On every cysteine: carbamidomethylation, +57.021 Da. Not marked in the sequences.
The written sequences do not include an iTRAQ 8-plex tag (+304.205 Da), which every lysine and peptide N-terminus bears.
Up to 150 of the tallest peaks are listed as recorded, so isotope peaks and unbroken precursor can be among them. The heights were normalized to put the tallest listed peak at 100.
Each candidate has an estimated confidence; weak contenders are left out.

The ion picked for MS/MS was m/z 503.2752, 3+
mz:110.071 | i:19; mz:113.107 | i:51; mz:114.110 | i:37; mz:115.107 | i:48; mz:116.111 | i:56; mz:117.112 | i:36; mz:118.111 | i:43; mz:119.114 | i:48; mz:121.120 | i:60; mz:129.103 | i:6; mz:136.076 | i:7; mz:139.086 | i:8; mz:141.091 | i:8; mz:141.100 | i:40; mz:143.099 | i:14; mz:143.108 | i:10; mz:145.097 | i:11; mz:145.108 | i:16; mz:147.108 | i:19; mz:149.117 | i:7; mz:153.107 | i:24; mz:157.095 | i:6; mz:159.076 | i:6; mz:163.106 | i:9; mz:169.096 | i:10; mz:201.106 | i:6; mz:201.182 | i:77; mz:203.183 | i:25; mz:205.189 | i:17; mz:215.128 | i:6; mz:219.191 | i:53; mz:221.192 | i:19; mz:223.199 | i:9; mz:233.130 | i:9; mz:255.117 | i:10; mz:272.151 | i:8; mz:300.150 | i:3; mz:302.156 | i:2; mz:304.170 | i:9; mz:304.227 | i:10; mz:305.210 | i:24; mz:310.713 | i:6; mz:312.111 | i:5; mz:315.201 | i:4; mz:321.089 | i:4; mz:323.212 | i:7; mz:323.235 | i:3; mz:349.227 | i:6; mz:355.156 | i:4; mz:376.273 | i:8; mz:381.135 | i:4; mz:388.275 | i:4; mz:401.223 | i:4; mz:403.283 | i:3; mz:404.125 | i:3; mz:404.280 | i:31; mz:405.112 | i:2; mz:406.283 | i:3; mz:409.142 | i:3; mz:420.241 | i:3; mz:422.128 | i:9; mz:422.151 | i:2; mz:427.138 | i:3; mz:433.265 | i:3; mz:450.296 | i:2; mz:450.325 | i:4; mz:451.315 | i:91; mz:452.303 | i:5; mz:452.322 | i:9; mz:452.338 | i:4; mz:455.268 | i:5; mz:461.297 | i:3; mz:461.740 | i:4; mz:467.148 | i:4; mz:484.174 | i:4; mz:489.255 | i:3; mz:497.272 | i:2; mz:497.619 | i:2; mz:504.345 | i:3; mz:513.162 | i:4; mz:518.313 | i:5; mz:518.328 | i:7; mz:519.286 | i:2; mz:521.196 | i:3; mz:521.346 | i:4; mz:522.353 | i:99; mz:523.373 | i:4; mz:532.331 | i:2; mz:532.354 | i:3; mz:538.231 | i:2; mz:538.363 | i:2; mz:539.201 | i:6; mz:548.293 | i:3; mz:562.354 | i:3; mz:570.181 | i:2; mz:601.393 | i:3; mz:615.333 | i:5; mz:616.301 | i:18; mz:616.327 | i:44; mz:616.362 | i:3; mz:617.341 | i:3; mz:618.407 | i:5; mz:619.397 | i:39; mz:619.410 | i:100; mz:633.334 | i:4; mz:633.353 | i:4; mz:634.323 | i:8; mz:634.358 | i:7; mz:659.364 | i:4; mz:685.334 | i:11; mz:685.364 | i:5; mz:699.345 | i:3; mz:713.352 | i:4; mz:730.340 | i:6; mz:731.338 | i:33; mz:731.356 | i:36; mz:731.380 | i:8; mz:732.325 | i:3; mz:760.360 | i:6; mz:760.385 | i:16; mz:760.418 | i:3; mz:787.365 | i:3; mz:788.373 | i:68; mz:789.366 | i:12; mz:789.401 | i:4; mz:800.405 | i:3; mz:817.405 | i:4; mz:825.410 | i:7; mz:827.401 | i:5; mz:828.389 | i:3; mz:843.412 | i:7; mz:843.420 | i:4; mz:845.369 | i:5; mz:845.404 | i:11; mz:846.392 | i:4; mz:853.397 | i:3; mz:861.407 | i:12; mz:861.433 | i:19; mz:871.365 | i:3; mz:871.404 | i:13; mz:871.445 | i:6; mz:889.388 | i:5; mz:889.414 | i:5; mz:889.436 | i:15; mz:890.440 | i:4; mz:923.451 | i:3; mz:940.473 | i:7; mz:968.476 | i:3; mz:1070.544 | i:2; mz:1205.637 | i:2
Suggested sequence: VDDN(-nh3)GTPAK
Probability: 0.75
Neutral mass: 1506.804 Da
Peak assignments:
451.32 → y1+ +K
522.35 → y2+ +A
619.41 → y3+ +P
404.28 → b1+ +V
634.32 → b3+ +DD
731.36 → b4+ +N(-nh3)
788.37 → b5+ +G
889.41 → b6+ +T
504.35 → y2-H2O+
601.39 → y3-H2O+
616.33 → b3-H2O+
713.35 → b4-H2O+
871.40 → b6-H2O+
968.48 → b7-H2O+
497.27 → p-H2O+++
305.21 → cleaved tag
113.11 → tag reporter
114.11 → tag reporter
115.11 → tag reporter
116.11 → tag reporter
117.11 → tag reporter
118.11 → tag reporter
119.11 → tag reporter
121.12 → tag reporter
452.32 → y1+ M+1

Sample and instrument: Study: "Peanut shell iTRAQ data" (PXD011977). The sample derives from Arachis hypogaea. Sample details: run type: fraction series; material: shell; extract: high-pH reversed-phase peptide fraction; itraq channels: mixed treatment conditions. The proteins were cleaved with trypsin. Measured on TripleTOF 5600.